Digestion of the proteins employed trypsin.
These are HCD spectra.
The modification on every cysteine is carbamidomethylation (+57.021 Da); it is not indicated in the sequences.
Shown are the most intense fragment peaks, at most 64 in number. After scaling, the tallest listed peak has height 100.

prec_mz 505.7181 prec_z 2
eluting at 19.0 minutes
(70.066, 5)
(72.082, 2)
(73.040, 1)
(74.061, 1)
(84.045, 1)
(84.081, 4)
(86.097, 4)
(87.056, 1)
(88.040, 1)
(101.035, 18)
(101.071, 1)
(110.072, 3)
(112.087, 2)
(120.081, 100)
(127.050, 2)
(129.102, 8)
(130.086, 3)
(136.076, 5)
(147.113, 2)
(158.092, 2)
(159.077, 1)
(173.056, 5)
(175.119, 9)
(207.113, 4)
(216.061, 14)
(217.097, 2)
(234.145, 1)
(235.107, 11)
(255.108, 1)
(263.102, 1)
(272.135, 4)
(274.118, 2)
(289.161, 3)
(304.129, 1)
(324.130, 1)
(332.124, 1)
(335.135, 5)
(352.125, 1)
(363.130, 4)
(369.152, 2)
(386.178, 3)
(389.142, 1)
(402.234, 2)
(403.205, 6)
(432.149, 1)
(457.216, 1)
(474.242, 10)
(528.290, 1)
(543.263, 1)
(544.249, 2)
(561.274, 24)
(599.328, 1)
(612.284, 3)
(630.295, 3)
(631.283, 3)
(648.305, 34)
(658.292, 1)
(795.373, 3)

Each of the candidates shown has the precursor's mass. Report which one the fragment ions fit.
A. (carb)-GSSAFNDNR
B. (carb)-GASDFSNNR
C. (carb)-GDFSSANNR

C, that is, (carb)-GDFSSANNR. Matching the b and y ions to the spectrum gives 3 for A, 4 for B and 10 for C.

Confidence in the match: 99%
Interpreted peaks:
m/z 175.119: y1+
m/z 289.161: y2+
m/z 403.205: y3+
m/z 474.242: y4+
m/z 561.274: y5+
m/z 648.305: y6+
m/z 795.373: y7+
m/z 101.035: b1+
m/z 216.061: b2+
m/z 363.130: b3+
m/z 158.092: y1-NH3+
m/z 272.135: y2-NH3+
m/z 386.178: y3-NH3+
m/z 457.216: y4-NH3+
m/z 543.263: y5-H2O+
m/z 544.249: y5-NH3+
m/z 630.295: y6-H2O+
m/z 631.283: y6-NH3+
m/z 432.149: b4-H2O+
m/z 73.040: a1+
m/z 335.135: a3+
m/z 159.077: int. SA
m/z 207.113: int. FS-CO
m/z 217.097: int. FS-H2O
m/z 235.107: int. FS
m/z 263.102: int. DF
m/z 87.056: Imm-N
m/z 88.040: Imm-D
m/z 112.087: Imm-R-NH3
m/z 120.081: Imm-F